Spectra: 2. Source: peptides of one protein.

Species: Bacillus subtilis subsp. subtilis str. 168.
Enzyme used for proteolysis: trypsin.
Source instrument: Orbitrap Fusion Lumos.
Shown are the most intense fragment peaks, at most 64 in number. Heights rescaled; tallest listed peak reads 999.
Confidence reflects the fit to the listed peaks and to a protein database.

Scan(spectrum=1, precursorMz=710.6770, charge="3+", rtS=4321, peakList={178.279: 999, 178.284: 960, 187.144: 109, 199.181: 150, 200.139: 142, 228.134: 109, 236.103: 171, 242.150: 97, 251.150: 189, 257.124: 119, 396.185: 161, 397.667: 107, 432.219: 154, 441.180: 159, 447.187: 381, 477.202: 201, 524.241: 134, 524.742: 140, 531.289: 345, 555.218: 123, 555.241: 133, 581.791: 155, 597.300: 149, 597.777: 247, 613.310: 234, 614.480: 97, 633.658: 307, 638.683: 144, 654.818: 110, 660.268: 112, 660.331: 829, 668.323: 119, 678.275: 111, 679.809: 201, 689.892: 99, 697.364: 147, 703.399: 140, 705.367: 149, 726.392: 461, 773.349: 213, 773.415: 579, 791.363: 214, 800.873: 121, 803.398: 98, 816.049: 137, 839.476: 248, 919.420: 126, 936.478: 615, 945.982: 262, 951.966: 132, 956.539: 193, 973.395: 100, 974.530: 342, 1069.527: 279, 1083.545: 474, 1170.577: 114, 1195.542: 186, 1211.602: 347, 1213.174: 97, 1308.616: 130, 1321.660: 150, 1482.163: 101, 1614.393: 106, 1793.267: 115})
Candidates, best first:
1. EM[Oxidation]TVSNIQQFYLEVQER, probability 0.99
Interpreted peaks: 432.219 -> y3; 477.202 -> b4; 531.289 -> y4; 597.300 -> y9-H2O++; 660.268 -> b6-H2O; 660.331 -> y5; 678.275 -> b6; 773.349 -> b7-H2O; 773.415 -> y6; 791.363 -> b7; 919.420 -> b8; 936.478 -> y7; 1083.545 -> y8; 1211.602 -> y9; 1321.660 -> y10-H2O

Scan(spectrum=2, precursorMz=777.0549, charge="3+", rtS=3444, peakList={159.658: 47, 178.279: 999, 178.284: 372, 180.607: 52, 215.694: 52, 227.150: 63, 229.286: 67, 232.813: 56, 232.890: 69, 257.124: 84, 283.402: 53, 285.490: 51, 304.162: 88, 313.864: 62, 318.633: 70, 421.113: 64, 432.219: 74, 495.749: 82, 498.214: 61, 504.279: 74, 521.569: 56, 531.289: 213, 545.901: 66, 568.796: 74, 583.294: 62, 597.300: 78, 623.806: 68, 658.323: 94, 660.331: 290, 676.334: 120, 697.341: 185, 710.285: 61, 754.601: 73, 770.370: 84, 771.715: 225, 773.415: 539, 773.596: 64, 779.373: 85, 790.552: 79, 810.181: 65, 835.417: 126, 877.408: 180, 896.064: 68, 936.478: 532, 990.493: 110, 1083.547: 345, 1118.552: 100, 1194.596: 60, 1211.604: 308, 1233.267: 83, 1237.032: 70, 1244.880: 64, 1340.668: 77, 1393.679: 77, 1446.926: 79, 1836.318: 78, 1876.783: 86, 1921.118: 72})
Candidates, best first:
1. AKEM[Oxidation]TVSNIQQFYLEVQER, probability 0.99
Interpreted peaks: 257.124 -> internal-QQ; 304.162 -> y2; 432.219 -> y3; 495.749 -> b9++; 531.289 -> y4; 597.300 -> y9-H2O++; 623.806 -> b11++; 658.323 -> b6-H2O; 660.331 -> y5; 676.334 -> b6; 697.341 -> b12++; 773.415 -> y6; 835.417 -> b14++; 877.408 -> b8; 936.478 -> y7; 990.493 -> b9; 1083.547 -> y8; 1118.552 -> b10; 1211.604 -> y9; 1393.679 -> b12

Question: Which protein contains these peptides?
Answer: DEAD-box ATP-dependent RNA helicase CshA (cshA, P96614).

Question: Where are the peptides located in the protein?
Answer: AKEMTVSNIQQFYLEVQER (208-226), EMTVSNIQQFYLEVQER (210-226).

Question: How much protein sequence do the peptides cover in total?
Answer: 19 of 494 residues (4%).